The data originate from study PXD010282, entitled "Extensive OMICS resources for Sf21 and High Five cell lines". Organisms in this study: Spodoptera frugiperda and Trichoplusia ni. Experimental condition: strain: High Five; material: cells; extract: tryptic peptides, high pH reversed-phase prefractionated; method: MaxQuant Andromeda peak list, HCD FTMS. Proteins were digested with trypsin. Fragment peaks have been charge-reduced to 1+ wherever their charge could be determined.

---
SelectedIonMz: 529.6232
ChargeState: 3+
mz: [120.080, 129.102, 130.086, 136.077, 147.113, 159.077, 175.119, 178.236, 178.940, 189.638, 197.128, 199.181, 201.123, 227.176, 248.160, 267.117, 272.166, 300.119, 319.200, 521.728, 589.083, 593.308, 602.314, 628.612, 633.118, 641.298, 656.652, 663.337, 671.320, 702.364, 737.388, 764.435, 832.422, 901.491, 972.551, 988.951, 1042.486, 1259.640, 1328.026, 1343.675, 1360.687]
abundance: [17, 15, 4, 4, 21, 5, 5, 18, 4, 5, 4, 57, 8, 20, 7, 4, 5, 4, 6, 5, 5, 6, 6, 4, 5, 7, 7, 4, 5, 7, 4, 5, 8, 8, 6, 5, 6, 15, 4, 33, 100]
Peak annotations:
y1	147.11
y2	248.16
y3	319.20
y7	764.44
y8	901.49
y12	1259.64
y13	1360.69
y14^2+	737.39
b2	227.18
y1-18	129.10
y1-17	130.09
y11-17^2+	593.31
y13-17	1343.68
a2	199.18
TG internal	159.08
immonium F	120.08
Call: LITGTEAHQFGLATK [firm]
Elemental formula: C71H115N19O22 | Monoisotopic mass: 1585.8464 Da | Error: +0.9 ppm | Share of listed intensity explained: 69% | Backbone bonds with an ion: 8 of 14 | Taxon: Trichoplusia ni | Measured neutral mass: 1585.848 Da | Residues whose order the peaks leave open: G4-A7, Q9-L12